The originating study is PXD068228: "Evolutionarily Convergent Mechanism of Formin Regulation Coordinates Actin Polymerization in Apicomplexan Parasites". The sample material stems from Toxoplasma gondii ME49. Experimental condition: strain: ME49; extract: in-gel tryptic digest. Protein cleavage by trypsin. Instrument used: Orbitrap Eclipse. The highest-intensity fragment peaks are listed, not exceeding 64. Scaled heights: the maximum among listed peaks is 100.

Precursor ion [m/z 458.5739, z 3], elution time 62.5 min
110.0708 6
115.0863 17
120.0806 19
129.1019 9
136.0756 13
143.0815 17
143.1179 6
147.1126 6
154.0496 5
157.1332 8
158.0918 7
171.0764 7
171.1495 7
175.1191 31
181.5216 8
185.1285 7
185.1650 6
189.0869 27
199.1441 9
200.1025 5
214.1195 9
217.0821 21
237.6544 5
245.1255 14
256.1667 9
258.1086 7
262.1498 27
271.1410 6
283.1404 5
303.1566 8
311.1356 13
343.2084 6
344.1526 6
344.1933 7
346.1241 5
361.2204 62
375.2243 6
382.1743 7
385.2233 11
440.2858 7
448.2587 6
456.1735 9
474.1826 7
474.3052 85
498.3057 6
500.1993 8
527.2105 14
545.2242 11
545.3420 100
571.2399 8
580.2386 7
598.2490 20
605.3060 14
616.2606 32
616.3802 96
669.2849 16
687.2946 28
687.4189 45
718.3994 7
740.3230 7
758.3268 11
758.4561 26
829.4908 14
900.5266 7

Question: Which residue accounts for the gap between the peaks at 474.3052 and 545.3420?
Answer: The peaks are 71.0368 apart, matching alanine (A) with residue mass 71.0371.

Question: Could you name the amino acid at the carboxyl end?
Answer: Arginine (R)

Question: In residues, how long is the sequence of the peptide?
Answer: Peptide length = 15 residues.

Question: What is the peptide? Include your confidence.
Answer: SEEGAAAAAAALVSR - very high, 99%

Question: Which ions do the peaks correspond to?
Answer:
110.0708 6 unknown
115.0863 17 AA-CO internal
120.0806 19 unknown
129.1019 9 unknown
136.0756 13 unknown
143.0815 17 AA internal
143.1179 6 unknown
147.1126 6 unknown
154.0496 5 unknown
157.1332 8 AL-CO internal
158.0918 7 y1-NH3
171.0764 7 unknown
171.1495 7 unknown
175.1191 31 y1
181.5216 8 unknown
185.1285 7 AL internal
185.1650 6 unknown
189.0869 27 a2
199.1441 9 unknown
200.1025 5 GAA internal
214.1195 9 AAA internal
217.0821 21 b2
237.6544 5 y4^2
245.1255 14 y2-NH3
256.1667 9 AAL internal
258.1086 7 EGA internal
262.1498 27 y2
271.1410 6 GAAA internal
283.1404 5 unknown
303.1566 8 unknown
311.1356 13 unknown
343.2084 6 y3-H2O
344.1526 6 unknown
344.1933 7 y3-NH3
346.1241 5 b3
361.2204 62 y3
375.2243 6 unknown
382.1743 7 unknown
385.2233 11 unknown
440.2858 7 unknown
448.2587 6 unknown
456.1735 9 b5-H2O
474.1826 7 b5
474.3052 85 y4
498.3057 6 unknown
500.1993 8 unknown
527.2105 14 b6-H2O
545.2242 11 b6
545.3420 100 y5
571.2399 8 unknown
580.2386 7 unknown
598.2490 20 b7-H2O
605.3060 14 unknown
616.2606 32 b7
616.3802 96 y6
669.2849 16 b8-H2O
687.2946 28 b8
687.4189 45 y7
718.3994 7 unknown
740.3230 7 b9-H2O
758.3268 11 b9
758.4561 26 y8
829.4908 14 y9
900.5266 7 y10